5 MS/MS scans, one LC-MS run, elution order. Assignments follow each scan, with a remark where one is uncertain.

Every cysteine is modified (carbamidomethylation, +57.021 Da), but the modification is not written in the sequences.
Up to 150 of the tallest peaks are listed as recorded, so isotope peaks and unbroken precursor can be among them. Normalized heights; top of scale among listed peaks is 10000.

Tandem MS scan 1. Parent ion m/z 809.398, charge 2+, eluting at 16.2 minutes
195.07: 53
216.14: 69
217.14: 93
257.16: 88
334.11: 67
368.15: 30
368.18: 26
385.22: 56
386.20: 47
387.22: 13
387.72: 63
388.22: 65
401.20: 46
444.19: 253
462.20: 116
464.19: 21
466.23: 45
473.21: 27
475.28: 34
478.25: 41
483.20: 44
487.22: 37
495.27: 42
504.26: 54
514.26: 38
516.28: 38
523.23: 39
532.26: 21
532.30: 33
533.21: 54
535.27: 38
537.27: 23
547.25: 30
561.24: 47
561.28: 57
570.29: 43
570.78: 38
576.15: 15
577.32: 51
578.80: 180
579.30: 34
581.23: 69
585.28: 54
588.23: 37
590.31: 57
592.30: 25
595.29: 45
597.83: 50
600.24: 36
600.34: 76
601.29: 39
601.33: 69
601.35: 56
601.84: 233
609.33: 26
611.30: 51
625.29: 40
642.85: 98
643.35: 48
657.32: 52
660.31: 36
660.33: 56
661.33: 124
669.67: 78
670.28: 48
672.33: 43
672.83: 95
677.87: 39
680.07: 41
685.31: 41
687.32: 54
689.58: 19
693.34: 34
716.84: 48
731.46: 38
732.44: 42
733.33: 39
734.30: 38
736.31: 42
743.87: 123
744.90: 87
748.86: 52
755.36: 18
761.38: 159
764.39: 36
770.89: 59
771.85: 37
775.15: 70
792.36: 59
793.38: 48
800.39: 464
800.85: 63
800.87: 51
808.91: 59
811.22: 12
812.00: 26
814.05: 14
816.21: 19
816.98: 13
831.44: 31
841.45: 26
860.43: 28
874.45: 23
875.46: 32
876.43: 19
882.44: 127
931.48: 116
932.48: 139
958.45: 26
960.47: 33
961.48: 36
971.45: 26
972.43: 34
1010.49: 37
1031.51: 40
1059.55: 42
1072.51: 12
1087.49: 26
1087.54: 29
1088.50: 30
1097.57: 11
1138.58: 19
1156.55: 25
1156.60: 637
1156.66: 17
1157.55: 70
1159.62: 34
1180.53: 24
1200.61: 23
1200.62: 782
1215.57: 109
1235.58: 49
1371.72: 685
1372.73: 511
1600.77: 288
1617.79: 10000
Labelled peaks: 660.33 is y5; 761.38 is y6; 874.45 is y7; 931.48 is y8; 1059.55 is y9; 1156.60 is y10; 578.80 is y10 2+; 642.85 is y11 2+; 1371.72 is y12; 743.87 is y13 2+; 334.11 is b3; 462.20 is b4; 687.32 is b6; 1087.49 is b10; 1215.57 is b11; 257.16 is y2-H2O; 385.22 is y3-H2O; 386.20 is y3-NH3; 514.26 is y4-NH3; 1138.58 is y10-H2O; 570.29 is y10-NH3 2+; 444.19 is b4-H2O; 670.28 is b6-NH3; 800.39 is precursor-H2O 2+; 800.87 is precursor-NH3 2+; 1617.79 is precursor; 579.30 is y10 2+ 13C; 1088.50 is b10 13C; 1372.73 is y12 13C
Hits: {"MDSKPQGLTEQQQK": "probable"}
Bonds covered: 11 of 13
Observed mass: 1616.781 Da

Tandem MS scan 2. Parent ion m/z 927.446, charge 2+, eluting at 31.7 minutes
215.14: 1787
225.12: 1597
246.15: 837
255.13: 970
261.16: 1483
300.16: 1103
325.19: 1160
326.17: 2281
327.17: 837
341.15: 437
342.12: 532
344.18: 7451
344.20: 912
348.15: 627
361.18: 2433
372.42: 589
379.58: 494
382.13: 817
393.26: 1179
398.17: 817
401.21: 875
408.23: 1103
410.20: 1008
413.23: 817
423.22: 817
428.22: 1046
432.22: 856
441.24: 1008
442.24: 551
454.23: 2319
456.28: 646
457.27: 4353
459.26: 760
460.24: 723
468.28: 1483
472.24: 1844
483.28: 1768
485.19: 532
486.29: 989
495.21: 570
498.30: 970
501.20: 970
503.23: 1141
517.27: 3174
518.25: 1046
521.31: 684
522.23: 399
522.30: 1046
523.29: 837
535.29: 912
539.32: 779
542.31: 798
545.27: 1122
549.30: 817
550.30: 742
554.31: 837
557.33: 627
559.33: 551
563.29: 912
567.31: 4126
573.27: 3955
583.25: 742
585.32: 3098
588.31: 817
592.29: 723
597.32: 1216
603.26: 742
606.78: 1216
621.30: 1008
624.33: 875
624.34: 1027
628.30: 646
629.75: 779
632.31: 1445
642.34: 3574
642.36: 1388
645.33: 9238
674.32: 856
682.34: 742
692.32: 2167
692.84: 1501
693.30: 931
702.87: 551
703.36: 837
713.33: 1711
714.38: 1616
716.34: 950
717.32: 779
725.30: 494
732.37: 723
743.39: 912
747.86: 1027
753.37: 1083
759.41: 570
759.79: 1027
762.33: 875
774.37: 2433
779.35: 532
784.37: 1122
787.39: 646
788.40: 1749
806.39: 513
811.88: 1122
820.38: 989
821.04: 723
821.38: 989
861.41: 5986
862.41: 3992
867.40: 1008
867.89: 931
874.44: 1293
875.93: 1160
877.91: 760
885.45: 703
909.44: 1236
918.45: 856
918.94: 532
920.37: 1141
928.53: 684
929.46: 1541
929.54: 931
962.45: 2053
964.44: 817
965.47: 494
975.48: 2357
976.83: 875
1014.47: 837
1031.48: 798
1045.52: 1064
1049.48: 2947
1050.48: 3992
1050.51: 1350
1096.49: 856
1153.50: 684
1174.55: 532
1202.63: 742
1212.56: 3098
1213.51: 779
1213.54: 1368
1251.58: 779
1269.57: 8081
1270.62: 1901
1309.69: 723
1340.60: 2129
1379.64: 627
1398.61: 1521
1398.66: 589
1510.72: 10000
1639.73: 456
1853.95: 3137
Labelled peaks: 246.15 is y2; 361.18 is y3; 517.27 is y5; 588.31 is y6; 645.33 is y7; 774.37 is y8; 861.41 is y9; 962.45 is y10; 1049.48 is y11; 1212.56 is y12; 606.78 is y12 2+; 1269.57 is y13; 1340.60 is y14; 1510.72 is y16; 820.38 is y17 2+; 215.14 is b2; 344.18 is b3; 457.27 is b4; 585.32 is b6; 642.34 is b7; 628.30 is y7-NH3; 1031.48 is y11-H2O; 811.88 is y17-NH3 2+; 326.17 is b3-H2O; 567.31 is b6-H2O; 624.33 is b7-H2O; 874.44 is b9-H2O; 975.48 is b10-H2O; 557.33 is a6; 918.45 is precursor-H2O 2+; 918.94 is precursor-NH3 2+; 300.16 is internal ELG; 862.41 is y9 13C
Hits: {"TIELGAGYSTSEGAGVDAR": "secure"}
Bonds covered: 15 of 18
Observed mass: 1852.877 Da

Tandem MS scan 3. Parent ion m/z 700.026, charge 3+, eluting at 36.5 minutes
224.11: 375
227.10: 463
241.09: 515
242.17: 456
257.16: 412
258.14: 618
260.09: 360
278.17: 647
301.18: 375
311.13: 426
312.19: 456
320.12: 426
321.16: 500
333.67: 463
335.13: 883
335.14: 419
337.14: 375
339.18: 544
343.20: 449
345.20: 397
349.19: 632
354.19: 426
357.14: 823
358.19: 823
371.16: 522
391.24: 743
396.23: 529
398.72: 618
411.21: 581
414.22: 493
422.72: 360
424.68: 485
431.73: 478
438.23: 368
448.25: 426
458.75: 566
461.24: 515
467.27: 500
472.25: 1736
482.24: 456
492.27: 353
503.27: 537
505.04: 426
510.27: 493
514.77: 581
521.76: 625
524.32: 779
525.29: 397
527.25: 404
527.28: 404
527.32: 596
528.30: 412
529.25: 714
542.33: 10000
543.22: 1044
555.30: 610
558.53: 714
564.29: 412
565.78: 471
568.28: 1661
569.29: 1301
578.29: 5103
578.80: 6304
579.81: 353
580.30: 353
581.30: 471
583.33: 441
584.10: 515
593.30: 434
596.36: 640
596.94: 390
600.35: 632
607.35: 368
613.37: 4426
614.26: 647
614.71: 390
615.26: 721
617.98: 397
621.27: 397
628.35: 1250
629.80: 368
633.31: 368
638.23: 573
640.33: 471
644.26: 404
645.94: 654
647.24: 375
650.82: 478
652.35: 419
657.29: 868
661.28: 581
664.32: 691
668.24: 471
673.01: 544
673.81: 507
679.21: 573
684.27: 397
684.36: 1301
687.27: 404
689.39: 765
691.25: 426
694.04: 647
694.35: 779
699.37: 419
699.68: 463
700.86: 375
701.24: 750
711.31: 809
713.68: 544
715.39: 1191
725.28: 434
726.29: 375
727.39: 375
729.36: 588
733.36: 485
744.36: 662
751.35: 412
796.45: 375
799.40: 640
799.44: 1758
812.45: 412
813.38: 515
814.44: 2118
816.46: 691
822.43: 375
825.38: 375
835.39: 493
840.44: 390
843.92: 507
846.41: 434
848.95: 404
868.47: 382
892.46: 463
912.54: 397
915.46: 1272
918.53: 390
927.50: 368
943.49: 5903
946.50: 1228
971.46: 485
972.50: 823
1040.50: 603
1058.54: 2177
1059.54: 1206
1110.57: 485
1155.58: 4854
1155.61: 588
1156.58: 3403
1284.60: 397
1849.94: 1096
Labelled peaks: 542.33 is y5; 613.37 is y6; 799.44 is y7; 1058.54 is y10; 1155.58 is y11; 578.29 is y11 2+; 1284.60 is y12; 414.22 is b4; 628.35 is b6; 715.39 is b7; 358.19 is b7 2+; 814.44 is b8; 943.49 is b9; 472.25 is b9 2+; 564.29 is b11 2+; 258.14 is y2-NH3; 1040.50 is y10-H2O; 510.27 is b5-NH3; 349.19 is b7-H2O 2+; 796.45 is b8-H2O; 398.72 is b8-H2O 2+; 1110.57 is b11-NH3; 600.35 is a6; 694.35 is precursor-NH3 3+; 227.10 is internal EP; 260.09 is internal SGD; 312.19 is internal PLT; 357.14 is internal PSGD; 396.23 is internal PGLQ; 543.22 is internal PSGDW; 614.26 is internal PSGDWA; 578.80 is y11 2+ 13C; 1059.54 is y10 13C; 1156.58 is y11 13C
Hits: {"MKGPLTSVEPSGDWAPGLQK": "probable"}
Bonds covered: 10 of 19
Observed mass: 2097.056 Da

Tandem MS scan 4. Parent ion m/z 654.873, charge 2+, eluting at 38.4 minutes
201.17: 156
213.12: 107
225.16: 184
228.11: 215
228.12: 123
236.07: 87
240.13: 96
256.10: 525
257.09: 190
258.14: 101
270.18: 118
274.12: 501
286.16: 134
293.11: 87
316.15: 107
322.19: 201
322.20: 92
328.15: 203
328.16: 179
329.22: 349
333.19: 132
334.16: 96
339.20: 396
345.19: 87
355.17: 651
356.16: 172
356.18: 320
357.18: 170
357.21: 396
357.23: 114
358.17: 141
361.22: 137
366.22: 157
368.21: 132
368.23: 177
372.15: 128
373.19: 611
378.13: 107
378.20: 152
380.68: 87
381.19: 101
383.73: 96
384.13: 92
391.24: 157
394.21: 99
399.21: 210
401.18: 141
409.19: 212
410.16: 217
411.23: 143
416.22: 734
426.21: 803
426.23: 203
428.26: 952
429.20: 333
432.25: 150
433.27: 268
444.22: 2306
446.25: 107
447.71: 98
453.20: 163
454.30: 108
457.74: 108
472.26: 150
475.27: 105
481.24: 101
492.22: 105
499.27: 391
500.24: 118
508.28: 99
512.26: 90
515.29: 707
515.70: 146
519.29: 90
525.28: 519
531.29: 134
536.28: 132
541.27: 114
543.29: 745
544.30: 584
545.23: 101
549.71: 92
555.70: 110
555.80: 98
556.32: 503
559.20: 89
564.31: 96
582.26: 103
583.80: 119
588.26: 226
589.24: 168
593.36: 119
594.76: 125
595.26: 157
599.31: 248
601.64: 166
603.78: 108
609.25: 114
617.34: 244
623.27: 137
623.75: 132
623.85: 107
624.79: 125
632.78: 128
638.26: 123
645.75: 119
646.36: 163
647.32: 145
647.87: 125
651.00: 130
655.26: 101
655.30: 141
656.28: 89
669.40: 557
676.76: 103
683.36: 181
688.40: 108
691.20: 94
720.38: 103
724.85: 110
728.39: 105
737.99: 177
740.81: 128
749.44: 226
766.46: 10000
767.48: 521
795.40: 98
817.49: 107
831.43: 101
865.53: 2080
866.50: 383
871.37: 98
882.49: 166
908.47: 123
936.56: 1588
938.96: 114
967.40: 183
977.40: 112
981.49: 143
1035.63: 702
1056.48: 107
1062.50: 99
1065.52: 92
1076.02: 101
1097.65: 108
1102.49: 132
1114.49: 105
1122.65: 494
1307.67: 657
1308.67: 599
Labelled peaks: 428.26 is y4; 556.32 is y5; 669.40 is y6; 766.46 is y7; 383.73 is y7 2+; 865.53 is y8; 433.27 is y8 2+; 936.56 is y9; 1035.63 is y10; 1122.65 is y11; 274.12 is b2; 373.19 is b3; 444.22 is b4; 543.29 is b5; 411.23 is y4-NH3; 749.44 is y7-NH3; 256.10 is b2-H2O; 355.17 is b3-H2O; 426.21 is b4-H2O; 525.28 is b5-H2O; 345.19 is a3; 515.29 is a5; 646.36 is precursor-NH3 2+; 270.18 is internal VAV; 339.20 is internal PIQ; 357.21 is internal SVAV
Hits: {"WSVAVPIQPGVR": "secure"}
Bonds covered: 8 of 11
Observed mass: 1307.731 Da

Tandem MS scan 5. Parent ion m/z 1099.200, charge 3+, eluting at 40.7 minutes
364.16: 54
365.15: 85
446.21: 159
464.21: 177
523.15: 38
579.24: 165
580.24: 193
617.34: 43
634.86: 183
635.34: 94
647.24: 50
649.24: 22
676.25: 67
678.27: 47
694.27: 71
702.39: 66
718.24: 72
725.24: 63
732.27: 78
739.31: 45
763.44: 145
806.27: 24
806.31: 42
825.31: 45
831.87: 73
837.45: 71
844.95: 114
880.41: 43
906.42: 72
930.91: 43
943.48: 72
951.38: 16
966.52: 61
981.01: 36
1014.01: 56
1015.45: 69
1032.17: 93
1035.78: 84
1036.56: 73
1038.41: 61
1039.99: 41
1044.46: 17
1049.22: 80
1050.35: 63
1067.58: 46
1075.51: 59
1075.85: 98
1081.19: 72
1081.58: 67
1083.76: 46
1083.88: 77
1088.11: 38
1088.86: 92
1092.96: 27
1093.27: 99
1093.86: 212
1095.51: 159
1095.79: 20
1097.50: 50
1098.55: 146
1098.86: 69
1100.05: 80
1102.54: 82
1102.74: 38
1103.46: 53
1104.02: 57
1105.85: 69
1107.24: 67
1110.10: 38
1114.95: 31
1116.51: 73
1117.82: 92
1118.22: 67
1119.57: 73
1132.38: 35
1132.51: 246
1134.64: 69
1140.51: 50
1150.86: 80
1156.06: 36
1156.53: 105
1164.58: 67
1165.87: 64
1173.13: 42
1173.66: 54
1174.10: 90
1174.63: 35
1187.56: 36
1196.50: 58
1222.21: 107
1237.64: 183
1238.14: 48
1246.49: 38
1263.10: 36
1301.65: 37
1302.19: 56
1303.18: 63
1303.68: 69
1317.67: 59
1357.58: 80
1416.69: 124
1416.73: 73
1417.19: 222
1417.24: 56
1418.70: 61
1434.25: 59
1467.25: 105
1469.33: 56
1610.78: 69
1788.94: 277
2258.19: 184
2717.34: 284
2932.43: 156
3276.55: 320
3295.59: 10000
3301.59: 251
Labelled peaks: 1788.94 is y15; 1036.56 is y18 2+; 2258.19 is y20; 2717.34 is y24; 1416.69 is y25 2+; 1032.17 is y27 3+; 464.21 is b4; 579.24 is b5; 694.27 is b6; 951.38 is b8; 1038.41 is b9; 446.21 is b4-H2O; 676.25 is b6-H2O; 3295.59 is precursor; 1417.19 is y25 2+ 13C
Hits: {"SNYVDDEQSGELGLTYTRPLAPNWALETR": "uncertain"}
Observed mass: 3294.578 Da

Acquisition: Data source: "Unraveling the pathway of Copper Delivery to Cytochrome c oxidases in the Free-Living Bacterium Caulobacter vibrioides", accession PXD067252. The biological source of the sample is Caulobacter vibrioides NA1000. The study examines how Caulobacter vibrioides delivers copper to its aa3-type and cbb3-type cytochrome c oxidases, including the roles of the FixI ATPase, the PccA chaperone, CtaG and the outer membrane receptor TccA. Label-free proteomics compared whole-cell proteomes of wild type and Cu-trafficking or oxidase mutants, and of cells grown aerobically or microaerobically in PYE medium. Washed cell pellets lysed by pressure disruption with 0.01% SDS; FASP with DTT/iodoacetamide and overnight trypsin digestion; nanoElute C18 25 cm nano-LC coupled to timsTOF Pro, DDA-PASEF, Mascot search. Conditions of this sample: strain: NA1000; material: whole cells. Proteolysis: trypsin. The experiment used timsTOF Pro as its mass spectrometer.